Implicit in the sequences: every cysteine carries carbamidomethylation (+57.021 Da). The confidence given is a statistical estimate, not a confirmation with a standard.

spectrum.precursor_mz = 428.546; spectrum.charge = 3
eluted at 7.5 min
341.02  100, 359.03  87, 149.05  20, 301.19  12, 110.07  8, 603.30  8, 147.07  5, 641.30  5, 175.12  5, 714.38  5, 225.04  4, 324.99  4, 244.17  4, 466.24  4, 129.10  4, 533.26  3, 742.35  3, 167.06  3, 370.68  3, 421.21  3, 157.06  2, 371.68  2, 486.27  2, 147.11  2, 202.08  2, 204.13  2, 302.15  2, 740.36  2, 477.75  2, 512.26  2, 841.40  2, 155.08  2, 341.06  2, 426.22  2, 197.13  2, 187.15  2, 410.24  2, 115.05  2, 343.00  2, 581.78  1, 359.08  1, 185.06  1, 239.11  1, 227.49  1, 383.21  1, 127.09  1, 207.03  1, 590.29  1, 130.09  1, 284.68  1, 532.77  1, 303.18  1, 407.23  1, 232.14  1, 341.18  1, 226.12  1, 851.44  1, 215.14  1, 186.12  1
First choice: SNQLTHHYQR
Conf.: 90%
Modifications: none; Calculated monoisotopic mass: 1282.6167 Da; Backbone bonds with an ion: 8 of 9; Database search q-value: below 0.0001; Protein: Transmembrane protein 45B (TMEM45B, Q3T130); Position in protein: 36-45; Species: Bos taurus; Measured neutral mass: 1282.616 Da; Residues the ladder does not order: S1-N2
Peak assignments: 110.07: imm. H | 175.12: y1 | 185.06: b2-NH3 | 202.08: b2 | 302.15: y4^2 | 303.18: y2 | 370.68: y5^2 | 421.21: y6^2 | 466.24: y3 | 477.75: y7^2 | 532.77: y8-H2O^2 | 533.26: y8-NH3^2 | 603.30: y4 | 740.36: y5 | 841.40: y6

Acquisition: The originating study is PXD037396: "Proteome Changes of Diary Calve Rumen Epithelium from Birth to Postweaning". The material is from Bos taurus. The sample: strain: Holstein; material: rumen epithelium. The proteins had been digested by trypsin. Acquisition: HCD on Q Exactive HF.